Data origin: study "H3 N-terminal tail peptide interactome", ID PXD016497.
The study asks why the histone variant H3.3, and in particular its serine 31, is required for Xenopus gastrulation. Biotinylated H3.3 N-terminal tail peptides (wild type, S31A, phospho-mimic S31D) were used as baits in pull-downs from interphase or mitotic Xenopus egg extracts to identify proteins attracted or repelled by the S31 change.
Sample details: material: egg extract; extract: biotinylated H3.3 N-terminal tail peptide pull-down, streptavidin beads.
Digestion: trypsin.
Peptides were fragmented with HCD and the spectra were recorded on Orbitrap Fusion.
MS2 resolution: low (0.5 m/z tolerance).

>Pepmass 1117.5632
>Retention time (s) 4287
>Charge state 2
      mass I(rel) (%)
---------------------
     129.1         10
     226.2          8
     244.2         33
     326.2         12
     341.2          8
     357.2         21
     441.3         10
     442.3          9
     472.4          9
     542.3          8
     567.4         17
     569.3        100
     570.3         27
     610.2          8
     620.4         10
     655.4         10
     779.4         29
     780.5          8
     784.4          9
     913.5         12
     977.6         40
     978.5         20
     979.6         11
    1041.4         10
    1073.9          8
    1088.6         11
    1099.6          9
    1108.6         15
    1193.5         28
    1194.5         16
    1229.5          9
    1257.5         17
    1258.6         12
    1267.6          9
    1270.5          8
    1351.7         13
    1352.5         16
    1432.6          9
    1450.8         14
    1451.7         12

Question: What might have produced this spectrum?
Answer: LGLGENAEEQSEPTPIPDLPK, 99%

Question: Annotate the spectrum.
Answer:
244.2,y_2 +PK
357.2,y_3 +L
472.4,y_4 +D
569.3,y_5 +P
779.4,y_7 +PI
977.6,y_9 +PT
1193.5,y_11 +SE
1450.8,y_13 +EQ
341.2,b_4
655.4,b_7 +ENA
784.4,b_8 +E
913.5,b_9 +E
1041.4,b_10 +Q
1257.5,b_12 +SE
129.1,y_1-H2O
226.2,y_2-H2O
1088.6,y_10-H2O
567.4,b_6-NH3
1229.5,a_12
1108.6,parent-H2O++
570.3,y_5 isotope
780.5,y_7 isotope
978.5,y_9 isotope
1194.5,y_11 isotope
1258.6,b_12 isotope
1451.7,y_13 isotope